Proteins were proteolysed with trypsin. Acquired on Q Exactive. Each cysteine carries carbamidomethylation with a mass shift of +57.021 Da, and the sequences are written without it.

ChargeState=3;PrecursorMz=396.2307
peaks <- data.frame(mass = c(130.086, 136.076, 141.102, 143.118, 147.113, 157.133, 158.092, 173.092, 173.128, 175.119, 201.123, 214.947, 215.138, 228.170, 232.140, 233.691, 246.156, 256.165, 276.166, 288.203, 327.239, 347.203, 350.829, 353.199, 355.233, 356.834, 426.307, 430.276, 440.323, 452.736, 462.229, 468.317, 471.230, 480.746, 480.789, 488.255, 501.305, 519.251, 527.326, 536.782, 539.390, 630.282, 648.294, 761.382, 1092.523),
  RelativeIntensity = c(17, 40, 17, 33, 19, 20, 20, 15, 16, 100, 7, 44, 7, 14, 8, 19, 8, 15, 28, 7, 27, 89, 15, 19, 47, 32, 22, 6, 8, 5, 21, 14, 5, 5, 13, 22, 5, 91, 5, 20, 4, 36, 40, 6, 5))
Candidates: {"VKVVIEGDATR": "99%"}
Modifications: none; Chemical formula: C51H91N15O17; Monoisotopic mass: 1185.6717 Da; Precursor error: -1.2 ppm; Intensity explained: 51%; Bond coverage: 9 of 10; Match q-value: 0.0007; Neutral mass: 1185.670 Da; Order not shown by the fragments: V1-K2
Fragment assignments: [(158.092, "y1-17"), (173.092, "int AT"), (175.119, "y1"), (228.170, "b2"), (276.166, "y2"), (327.239, "b3"), (347.203, "y3"), (426.307, "b4"), (440.323, "int KVVI"), (462.229, "y4"), (519.251, "y5"), (539.390, "b5"), (630.282, "y6-18"), (648.294, "y6"), (761.382, "y7")]